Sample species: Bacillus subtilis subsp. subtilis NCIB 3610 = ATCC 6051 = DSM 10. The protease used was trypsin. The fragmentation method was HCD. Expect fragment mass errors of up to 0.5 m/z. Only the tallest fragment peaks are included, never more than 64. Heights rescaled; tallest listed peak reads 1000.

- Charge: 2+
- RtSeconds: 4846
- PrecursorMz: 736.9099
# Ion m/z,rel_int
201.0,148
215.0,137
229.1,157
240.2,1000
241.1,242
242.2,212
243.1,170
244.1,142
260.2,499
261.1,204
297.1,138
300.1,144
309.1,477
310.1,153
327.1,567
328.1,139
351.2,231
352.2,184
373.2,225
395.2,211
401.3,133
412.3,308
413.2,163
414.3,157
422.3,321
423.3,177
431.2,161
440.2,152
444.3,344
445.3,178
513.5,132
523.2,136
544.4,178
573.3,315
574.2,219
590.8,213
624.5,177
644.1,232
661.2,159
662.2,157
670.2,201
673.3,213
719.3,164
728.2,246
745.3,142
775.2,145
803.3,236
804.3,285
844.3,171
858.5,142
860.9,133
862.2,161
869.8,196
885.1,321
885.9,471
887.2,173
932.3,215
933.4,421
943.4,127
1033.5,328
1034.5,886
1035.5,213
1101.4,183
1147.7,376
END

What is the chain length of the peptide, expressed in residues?
Peptide length = 14 residues.

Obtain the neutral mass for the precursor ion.
1471.805 Da, calculated as (m/z − 1.00728) × 2.

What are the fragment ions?
260.2 (y2 +LK); 373.2 (y3 +I); 444.3 (y4 +A); 573.3 (y5 +E); 803.3 (y7 +MV); 932.3 (y8 +E); 1033.5 (y9 +T); 240.2 (b3 +PAA); 327.1 (b4 +S); 440.2 (b5 +L); 670.2 (b7 +TE); 309.1 (b4-H2O); 422.3 (b5-H2O); 523.2 (b6-H2O); 728.2 (precursor-H2O++)

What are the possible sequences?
{"PAASLTEMVEAILK": 0.99}

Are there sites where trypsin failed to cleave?
Zero missed sites.